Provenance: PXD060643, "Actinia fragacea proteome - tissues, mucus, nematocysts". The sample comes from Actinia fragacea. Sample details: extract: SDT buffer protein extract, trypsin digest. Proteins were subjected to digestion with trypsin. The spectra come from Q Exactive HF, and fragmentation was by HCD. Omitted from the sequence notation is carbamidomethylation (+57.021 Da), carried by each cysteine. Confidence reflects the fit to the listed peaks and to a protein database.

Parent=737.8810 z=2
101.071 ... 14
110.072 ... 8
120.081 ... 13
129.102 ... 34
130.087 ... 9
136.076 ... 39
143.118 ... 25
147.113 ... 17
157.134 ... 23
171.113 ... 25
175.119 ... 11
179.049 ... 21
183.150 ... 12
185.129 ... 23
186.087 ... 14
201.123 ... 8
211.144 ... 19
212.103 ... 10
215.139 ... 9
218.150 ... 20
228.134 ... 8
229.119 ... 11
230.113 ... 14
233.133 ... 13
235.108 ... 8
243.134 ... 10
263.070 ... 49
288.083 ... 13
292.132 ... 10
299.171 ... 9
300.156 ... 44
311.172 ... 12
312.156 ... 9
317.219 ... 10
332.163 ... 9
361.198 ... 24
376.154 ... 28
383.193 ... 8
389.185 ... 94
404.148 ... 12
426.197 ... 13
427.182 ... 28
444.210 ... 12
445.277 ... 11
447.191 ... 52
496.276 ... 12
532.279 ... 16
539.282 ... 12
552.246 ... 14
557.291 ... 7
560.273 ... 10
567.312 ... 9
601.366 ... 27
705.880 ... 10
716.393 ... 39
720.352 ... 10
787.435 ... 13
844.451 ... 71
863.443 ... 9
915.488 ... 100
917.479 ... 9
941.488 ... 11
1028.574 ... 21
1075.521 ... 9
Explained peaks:
mz,ion
147.113,y1
218.150,y2
317.219,y3
445.277,y4
601.366,y6
716.393,y7
787.435,y8
844.451,y9
915.488,y10
1028.574,y11
185.129,b2
300.156,b3
447.191,b4
560.273,b5
129.102,y1-H2O
130.087,y1-NH3
201.123,y2-NH3
383.193,b4-CH4SO
496.276,b5-CH4SO
567.312,b6-CH4SO
157.134,a2
532.279,a5
705.880,p-CH4SO^2
299.171,int(QVA)
332.163,int(M(+15.99)IA)
376.154,int(LDM(+15.99))
389.185,int(M(+15.99)IAG)
101.071,immonium Q
Best hit: ALDM(+15.99)IAGAN(+0.98)GVQVAK
Match probability: 99%
Modifications: oxidation on M4 and deamidation on N9
Chemical formula: C62H107N17O22S
Calculated mass: 1473.7497 Da
Mass error: -1.5 ppm
Share of listed intensity explained: 58%
Source protein: Uncharacterized protein LOC116298229 (LOC116298229, A0A6P8I3P0)
Residues whose order the peaks leave open: A1-L2, G10-V11